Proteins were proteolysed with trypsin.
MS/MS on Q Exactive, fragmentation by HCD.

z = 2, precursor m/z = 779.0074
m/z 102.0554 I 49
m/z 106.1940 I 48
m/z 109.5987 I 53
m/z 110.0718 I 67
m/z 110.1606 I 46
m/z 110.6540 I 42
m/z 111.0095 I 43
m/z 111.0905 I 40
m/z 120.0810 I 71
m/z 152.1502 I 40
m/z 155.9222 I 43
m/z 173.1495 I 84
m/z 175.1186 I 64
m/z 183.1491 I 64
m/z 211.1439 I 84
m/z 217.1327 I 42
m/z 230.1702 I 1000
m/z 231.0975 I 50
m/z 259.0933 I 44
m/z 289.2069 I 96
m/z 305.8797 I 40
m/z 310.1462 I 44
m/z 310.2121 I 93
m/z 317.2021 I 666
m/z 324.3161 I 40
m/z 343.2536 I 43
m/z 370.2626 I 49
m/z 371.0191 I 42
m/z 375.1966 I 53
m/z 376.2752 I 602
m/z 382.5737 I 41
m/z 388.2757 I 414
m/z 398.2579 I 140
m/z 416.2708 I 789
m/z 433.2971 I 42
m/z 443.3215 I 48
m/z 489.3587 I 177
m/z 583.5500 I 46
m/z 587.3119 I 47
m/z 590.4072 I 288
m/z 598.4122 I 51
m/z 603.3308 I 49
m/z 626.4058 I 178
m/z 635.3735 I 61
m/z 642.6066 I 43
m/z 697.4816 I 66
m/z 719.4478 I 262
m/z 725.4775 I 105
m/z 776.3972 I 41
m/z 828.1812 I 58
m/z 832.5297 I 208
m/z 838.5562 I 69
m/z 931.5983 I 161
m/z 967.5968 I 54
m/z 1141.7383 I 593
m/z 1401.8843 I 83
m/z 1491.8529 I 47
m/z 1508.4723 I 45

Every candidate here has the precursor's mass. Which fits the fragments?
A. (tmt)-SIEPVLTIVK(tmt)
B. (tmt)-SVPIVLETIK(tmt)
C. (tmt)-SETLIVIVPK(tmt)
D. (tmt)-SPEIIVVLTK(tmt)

(tmt)-SVPIVLETIK(tmt), choice B. Per candidate, the matched b and y ions number 2 for A, 13 for B, 2 for C and 4 for D.

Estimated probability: 0.99
Peak annotations: [(102.0554, "E immonium"), (183.1491, "PI-CO internal"), (211.1439, "PI internal"), (230.1702, "intact tag"), (231.0975, "ET internal"), (289.2069, "a1"), (310.2121, "VPI internal"), (317.2021, "b1"), (376.2752, "y1"), (388.2757, "a2"), (398.2579, "b2-H2O"), (416.2708, "b2"), (489.3587, "y2"), (590.4072, "y3"), (598.4122, "a4"), (626.4058, "b4"), (697.4816, "a5"), (719.4478, "y4"), (725.4775, "b5"), (832.5297, "y5"), (838.5562, "b6"), (931.5983, "y6"), (967.5968, "b7"), (1141.7383, "y8")]